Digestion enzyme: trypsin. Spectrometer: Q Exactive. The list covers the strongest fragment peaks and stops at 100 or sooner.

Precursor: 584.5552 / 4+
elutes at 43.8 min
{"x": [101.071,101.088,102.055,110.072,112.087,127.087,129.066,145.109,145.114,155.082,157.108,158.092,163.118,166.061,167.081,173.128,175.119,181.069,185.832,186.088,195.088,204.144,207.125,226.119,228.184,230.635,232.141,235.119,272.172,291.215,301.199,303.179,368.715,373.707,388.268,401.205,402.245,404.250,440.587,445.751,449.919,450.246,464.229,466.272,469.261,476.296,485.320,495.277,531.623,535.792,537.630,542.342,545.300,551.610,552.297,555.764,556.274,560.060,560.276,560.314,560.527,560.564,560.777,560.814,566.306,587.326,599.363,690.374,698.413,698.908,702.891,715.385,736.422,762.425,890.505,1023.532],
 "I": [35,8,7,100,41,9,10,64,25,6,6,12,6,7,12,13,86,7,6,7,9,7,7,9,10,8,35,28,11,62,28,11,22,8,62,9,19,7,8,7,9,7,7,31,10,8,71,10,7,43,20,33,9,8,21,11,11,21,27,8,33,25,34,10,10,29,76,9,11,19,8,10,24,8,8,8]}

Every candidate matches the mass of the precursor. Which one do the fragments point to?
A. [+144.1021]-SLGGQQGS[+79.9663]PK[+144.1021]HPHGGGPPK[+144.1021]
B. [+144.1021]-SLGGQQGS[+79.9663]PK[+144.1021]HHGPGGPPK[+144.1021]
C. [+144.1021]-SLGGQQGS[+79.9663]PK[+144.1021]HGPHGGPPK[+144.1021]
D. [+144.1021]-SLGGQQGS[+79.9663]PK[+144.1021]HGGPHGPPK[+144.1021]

Answer: C
How many b and y ions match? 13 for A, 13 for B, 15 for C and 12 for D.

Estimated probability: 0.99
Explained peaks: y_1 (291.215), y_2 (388.268), y_3 (485.320), y_4 (542.342), y_5 (599.363), y_6 (736.422), y_6^2 (368.715), y_8 (890.505), y_8^2 (445.751), y_11^2 (698.908), y_11^3 (466.272), b_1 (232.141), b_3 (402.245), b_5 (587.326), b_6 (715.385), b_12-H3PO4^2 (702.891), a_1 (204.144), prec-H3PO4^4 (560.060), GP-CO internal (127.087), GP internal (155.082), GQ-CO internal (158.092), GQ internal (186.088), HG internal (195.088), PH-CO internal (207.125), PH internal (235.119), imm. Q (101.071), imm. H (110.072), tag ion (145.109), prec-H3PO4^4+i (560.314)